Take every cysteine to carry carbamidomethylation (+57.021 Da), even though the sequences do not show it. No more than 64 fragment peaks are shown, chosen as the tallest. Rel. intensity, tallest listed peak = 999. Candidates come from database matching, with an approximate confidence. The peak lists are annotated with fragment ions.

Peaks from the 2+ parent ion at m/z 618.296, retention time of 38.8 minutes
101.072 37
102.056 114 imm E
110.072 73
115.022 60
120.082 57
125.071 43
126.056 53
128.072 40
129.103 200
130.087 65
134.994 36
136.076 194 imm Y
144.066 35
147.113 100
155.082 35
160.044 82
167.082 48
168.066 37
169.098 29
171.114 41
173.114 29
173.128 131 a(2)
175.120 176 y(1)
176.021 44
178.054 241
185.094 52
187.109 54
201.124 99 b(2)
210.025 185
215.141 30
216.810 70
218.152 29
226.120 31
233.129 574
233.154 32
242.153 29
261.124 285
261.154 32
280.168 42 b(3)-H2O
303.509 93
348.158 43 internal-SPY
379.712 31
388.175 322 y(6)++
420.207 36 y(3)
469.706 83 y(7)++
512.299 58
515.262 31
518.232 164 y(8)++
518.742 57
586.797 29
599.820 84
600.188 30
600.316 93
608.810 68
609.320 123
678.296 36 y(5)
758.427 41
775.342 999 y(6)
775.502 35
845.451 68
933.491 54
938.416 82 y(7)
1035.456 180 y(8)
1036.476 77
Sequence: LSPYPEEMNR
Estimated confidence: near certain
Molecular formula: C53H82N14O18S; Theoretical neutral mass: 1234.5652 Da; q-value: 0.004

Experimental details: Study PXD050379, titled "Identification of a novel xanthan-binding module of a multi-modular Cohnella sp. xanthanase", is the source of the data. The sample was obtained from Cohnella sp. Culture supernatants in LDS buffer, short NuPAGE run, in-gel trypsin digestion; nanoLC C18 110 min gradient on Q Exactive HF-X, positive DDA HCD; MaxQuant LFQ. Conditions of this sample: strain: 56 VKM B-36720; genome: JAZDQE000000000; material: culture supernatant (secretome); extract: in-gel tryptic digest. Digestion: trypsin. The fragmentation method was HCD.